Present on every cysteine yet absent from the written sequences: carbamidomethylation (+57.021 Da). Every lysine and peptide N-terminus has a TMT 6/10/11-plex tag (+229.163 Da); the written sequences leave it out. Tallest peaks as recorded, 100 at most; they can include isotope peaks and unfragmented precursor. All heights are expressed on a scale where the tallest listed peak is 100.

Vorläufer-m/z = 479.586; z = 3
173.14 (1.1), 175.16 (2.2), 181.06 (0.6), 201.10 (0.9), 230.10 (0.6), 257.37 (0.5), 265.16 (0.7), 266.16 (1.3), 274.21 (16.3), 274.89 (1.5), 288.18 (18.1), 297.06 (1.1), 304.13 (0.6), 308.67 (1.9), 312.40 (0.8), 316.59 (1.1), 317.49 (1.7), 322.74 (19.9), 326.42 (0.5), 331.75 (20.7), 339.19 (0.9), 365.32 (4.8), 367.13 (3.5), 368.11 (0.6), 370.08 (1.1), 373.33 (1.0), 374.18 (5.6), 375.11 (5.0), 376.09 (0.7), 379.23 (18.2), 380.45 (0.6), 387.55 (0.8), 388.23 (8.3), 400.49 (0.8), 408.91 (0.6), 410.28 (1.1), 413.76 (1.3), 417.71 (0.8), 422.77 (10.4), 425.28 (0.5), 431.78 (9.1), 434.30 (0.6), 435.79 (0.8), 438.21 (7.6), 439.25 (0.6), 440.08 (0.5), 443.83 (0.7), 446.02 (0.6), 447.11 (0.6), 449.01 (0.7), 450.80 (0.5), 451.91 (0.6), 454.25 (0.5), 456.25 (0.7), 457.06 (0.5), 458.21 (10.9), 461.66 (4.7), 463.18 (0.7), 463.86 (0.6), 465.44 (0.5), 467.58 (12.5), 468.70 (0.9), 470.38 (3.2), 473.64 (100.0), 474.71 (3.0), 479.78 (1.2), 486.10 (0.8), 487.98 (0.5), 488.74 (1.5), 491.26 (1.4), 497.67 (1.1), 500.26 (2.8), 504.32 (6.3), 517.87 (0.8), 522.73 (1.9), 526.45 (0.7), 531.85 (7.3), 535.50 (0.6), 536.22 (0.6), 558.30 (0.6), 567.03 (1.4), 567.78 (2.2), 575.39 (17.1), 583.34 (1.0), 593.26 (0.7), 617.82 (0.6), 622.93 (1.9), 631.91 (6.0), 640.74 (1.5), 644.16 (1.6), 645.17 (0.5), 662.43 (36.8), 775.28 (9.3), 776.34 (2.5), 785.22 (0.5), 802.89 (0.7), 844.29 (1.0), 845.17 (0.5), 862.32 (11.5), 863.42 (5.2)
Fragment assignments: 175.16 is y1 | 288.18 is y5++ or b3++ | 322.74 is y6-H2O++ or b4-H2O++ | 331.75 is y6++ or b4++ | 367.13 is b1 | 368.11 is b1 iso1 | 379.23 is b5-H2O++ or y7-H2O++ | 388.23 is y7++ or b5++ | 422.77 is b6-H2O++ or y8-H2O++ | 431.78 is y8++ or b6++ | 438.21 is b2 | 439.25 is b2 iso1 | 458.21 is b7-H2O++ | 467.58 is b7++ | 473.64 is prec-H2O+++ | 500.26 is y9++ | 504.32 is y4 | 531.85 is b8++ | 575.39 is b3 or y5 | 631.91 is b10++ | 662.43 is b4 or y6 | 775.28 is y7 or b5 | 862.32 is y8 or b6
Sequences that fit:
* HAHSLSAEAER: 99%
PTMs: only the fixed ones | Calculated mass: 1435.7371 Da | Explained intensity: 75% | Bonds covered: 5 of 10 | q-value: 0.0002 | Precursor neutral mass: 1435.736 Da | Stretches of unproven order: H3-A7, A9-E10

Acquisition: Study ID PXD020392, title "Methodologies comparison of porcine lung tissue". Sample from Sus scrofa domesticus. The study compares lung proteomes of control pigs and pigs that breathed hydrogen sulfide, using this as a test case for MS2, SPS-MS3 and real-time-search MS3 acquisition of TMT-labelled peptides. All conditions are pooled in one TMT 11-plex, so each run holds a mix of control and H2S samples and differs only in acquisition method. Experimental condition: material: lung tissue; tmt mix: control and hydrogen sulfide inhalation lung samples; fraction: fraction 4. Digested with trypsin. Instrument and fragmentation method: Orbitrap Fusion Lumos, CID. Fragment tolerance: 0.5 m/z.